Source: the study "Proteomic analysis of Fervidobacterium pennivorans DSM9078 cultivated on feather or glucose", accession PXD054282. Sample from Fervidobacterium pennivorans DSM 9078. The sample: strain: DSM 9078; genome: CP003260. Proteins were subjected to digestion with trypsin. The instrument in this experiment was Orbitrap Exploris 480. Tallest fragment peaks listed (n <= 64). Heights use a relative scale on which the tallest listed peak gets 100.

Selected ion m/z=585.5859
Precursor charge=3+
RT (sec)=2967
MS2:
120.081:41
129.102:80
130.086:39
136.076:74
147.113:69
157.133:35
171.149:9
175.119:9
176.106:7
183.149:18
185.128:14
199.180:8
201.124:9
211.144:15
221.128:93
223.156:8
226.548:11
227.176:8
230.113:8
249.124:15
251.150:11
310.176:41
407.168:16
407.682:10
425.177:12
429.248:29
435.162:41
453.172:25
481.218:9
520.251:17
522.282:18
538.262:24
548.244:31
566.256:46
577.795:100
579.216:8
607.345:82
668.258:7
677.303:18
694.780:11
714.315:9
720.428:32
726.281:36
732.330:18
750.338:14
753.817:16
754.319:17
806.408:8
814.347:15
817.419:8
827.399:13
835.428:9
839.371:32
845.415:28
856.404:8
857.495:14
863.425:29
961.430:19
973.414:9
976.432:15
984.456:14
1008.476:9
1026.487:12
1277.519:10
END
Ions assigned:
ion	m/z
y4	579.22
y5 +F	726.28
y6 +I	839.37
y7 +H	976.43
y10 +DDA	1277.52
y12++ +TQ	753.82
b2 +TF	249.12
y11-NH3++	694.78
a2	221.13
F immonium	120.08
y12++ iso1	754.32
Candidate peptides:
#1 TFTQDDAHIFC(cam)RED (very likely, 90%)
PTMs: carbamidomethylation on C11
Elemental formula: C74H107N21O27S
Calculated monoisotopic mass: 1753.7366 Da
Mass error: -0.4 ppm
Measured neutral mass: 1753.736 Da
Stretches of unproven order: T1-F2, T3-Q4, D5-A7, C11-D14